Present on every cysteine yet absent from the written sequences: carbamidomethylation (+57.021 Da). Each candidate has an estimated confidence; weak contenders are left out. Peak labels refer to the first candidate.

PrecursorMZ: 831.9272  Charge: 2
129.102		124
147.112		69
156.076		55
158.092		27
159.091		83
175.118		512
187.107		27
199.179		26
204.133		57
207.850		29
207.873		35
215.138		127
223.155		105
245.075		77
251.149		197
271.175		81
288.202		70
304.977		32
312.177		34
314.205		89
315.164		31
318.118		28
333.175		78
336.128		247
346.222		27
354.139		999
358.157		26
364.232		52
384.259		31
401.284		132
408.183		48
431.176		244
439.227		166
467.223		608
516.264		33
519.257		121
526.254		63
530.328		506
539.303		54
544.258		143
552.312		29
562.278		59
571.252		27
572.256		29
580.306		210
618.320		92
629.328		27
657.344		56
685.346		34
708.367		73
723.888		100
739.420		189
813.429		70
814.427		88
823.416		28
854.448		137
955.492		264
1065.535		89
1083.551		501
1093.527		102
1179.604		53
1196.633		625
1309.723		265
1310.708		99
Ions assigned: 175.118 is y1 +R | 312.177 is y2 +H | 539.303 is y4 +NL | 739.420 is y6 +TV | 854.448 is y7 +D | 955.492 is y8 +T | 1083.551 is y9 +Q | 1196.633 is y10 +I | 1309.723 is y11 +L | 723.888 is y12^2 +H | 354.139 is b3 +SEH | 467.223 is b4 +L | 580.306 is b5 +I | 708.367 is b6 +Q | 158.092 is y1-NH3 | 1065.535 is y9-H2O | 1179.604 is y10-NH3 | 336.128 is b3-H2O | 439.227 is a4 | 552.312 is a5 | 823.416 is parent-NH3^2 | 223.155 is int HL-CO | 251.149 is int HL | 315.164 is int TVN | 364.232 is int HLI
Hits: {"SEHLIQTDTVNLHR": "confident"}
Precursor mass error: -5.2 ppm
Share of listed intensity explained: 64%
Bonds covered: 10 of 13
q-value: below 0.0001
Protein: Ras-related protein Rab-9A (Rab9a, Q9R0M6)
Position in protein: 179-192
Taxon: Mus musculus
Stretches of unproven order: S1-E2, T9-V10, N11-L12

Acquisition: The sample was prepared from Mus musculus. Recorded for this sample: material: male germ cells; fraction: fraction 1. Digestion of the proteins employed trypsin. MS instrument: Q Exactive HF | fragmentation: HCD.